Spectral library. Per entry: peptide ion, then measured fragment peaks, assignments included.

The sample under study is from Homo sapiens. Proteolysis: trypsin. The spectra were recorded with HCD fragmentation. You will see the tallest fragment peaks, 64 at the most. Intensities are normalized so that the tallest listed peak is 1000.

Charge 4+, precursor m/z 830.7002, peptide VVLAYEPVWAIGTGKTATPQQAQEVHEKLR
105.07=65,
129.10=101,
136.08=213 Y immonium,
157.13=93 internal LA-CO,
169.13=57 internal PV-CO,
171.15=873 a2,
175.12=67 y1,
185.13=132 internal LA,
185.16=29 internal VL-CO,
197.13=67 internal PV,
199.14=1000 b2,
207.11=57 internal AY-CO,
213.16=31 internal VL,
216.10=141 internal GTG,
235.11=81 internal AY,
265.12=70 internal YE-CO,
267.21=32,
284.20=97 internal VLA,
288.20=32 y2,
293.11=169 internal YE,
312.23=310 b3,
348.19=89 internal LAY,
355.27=91 a4,
383.21=62 internal PVW,
383.27=150 b4,
449.24=30,
454.25=77 internal PVWA,
477.23=105 internal LAYE,
567.33=50 internal PVWAI,
662.36=33,
662.86=58,
682.40=54 y5,
731.89=232 y12 2+,
776.39=100,
776.65=113,
781.47=32 y6,
817.10=164 y22 3+,
826.19=58,
826.37=49,
859.44=33,
868.45=59 y15 2+,
876.80=87,
882.48=775 y24 3+,
919.49=108,
925.49=130 y25 3+,
925.83=259 b26 3+,
930.47=55,
961.02=108 y17 2+,
974.17=85,
979.85=190 y26 3+,
1003.52=228 y27 3+,
1011.54=77 y18 2+,
1027.12=57,
1034.86=198,
1040.05=392 y19 2+,
1041.22=164 y28 3+,
1096.60=138 y20 2+,
1097.09=310 b21-H2O 2+,
1109.61=79 y9,
1132.11=250 y21 2+,
1225.15=147 y22 2+,
1225.65=362 y22 2+ isotope,
1323.21=283 y24 2+,
1462.77=32 y12
Reliability: confident